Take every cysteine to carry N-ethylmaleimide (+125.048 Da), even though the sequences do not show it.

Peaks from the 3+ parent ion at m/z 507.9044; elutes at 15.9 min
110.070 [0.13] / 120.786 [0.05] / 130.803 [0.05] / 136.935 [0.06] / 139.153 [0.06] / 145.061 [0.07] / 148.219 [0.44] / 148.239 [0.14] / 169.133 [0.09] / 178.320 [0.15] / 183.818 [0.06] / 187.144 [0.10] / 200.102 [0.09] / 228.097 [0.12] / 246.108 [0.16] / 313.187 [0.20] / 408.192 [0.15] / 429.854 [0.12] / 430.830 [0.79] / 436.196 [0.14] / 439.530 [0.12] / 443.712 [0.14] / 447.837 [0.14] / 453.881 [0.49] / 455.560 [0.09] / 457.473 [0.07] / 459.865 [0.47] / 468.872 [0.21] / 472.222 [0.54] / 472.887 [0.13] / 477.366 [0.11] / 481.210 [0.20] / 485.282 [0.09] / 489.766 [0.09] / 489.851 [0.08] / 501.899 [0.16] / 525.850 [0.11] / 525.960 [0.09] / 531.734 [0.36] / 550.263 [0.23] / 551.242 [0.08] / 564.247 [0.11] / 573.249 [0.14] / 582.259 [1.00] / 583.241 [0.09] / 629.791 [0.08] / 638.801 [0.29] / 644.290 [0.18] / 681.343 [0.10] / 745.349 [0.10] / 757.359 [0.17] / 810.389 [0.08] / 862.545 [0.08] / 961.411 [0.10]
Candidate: SGTLTTSETAHNM[Oxidation]R
Posterior probability: 99%
PTMs: oxidation on M13; Chemical formula: C59H100N20O25S; Error: +1.6 ppm; Bond coverage: 8 of 13; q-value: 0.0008
Fragment matches:
imm(H)	110.07
b2	145.06
b3-H2O	228.10
b3	246.11
y3	436.20
y8²⁺	481.21
prec-H2O³⁺	501.90
y9²⁺	531.73
y10-CH4SO²⁺	550.26
y4	573.25
y10²⁺	582.26
y11-H2O²⁺	629.79
y11²⁺	638.80
y5	644.29
y6-CH4SO	681.34
y7-CH4SO	810.39
y8	961.41

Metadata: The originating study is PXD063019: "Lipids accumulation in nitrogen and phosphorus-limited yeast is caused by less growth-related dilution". The study covers Yarrowia lipolytica and Rhodotorula toruloides. Sample conditions: strain: IFO0880; material: cells; method: label-free data-dependent acquisition, Orbitrap Fusion Lumos. Proteolytic enzyme: trypsin. Fragmentation by HCD.